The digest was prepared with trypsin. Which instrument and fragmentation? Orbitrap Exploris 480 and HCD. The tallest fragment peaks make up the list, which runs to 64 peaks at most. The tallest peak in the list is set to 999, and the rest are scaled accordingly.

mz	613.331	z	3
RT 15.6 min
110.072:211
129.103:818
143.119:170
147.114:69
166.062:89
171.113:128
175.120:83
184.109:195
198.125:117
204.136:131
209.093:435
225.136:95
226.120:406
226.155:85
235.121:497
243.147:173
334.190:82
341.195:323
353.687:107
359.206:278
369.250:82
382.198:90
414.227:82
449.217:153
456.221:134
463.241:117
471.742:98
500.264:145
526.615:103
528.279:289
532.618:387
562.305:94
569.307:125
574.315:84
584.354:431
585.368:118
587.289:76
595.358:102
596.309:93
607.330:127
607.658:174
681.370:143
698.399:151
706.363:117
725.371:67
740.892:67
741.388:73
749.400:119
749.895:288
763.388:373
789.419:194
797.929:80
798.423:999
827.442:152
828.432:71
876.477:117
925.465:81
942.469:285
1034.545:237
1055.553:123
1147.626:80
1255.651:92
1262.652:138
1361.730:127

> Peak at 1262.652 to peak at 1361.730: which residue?
For a gap of 99.078, the match is valine (V), with residue mass 99.068.

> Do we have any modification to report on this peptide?
Yep: deamidation on N6.

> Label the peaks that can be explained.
{"y1+": 147.11, "y2+": 204.14, "y3+": 341.20, "y4+": 456.22, "y5+": 569.31, "y6+": 706.36, "y6++": 353.69, "y7+": 763.39, "y7++": 382.20, "y8+": 876.48, "y10+": 1034.55, "y11+": 1147.63, "y11++": 574.32, "y12+": 1262.65, "y13+": 1361.73, "y13++": 681.37, "y14++": 749.90, "y14+++": 500.26, "y15++": 798.42, "y15+++": 532.62, "b2+": 243.15, "b14++": 749.40, "y1-H2O+": 129.10, "y14-NH3++": 741.39, "y15-H2O++": 789.42, "b2-H2O+": 225.14, "b2-NH3+": 226.12, "b14-NH3++": 740.89, "parent-H2O+++": 607.33, "parent-NH3+++": 607.66, "int. IG-CO": 143.12, "int. IG": 171.11, "int. KP": 226.16, "int. PH": 235.12, "int. PHV": 334.19, "int. PHVN[Deamidated]": 449.22, "int. PHVN[Deamidated]I": 562.31, "imm(H)": 110.07}

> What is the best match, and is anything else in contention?
NKPHVN[Deamidated]IGTIGHIDHGK [99%]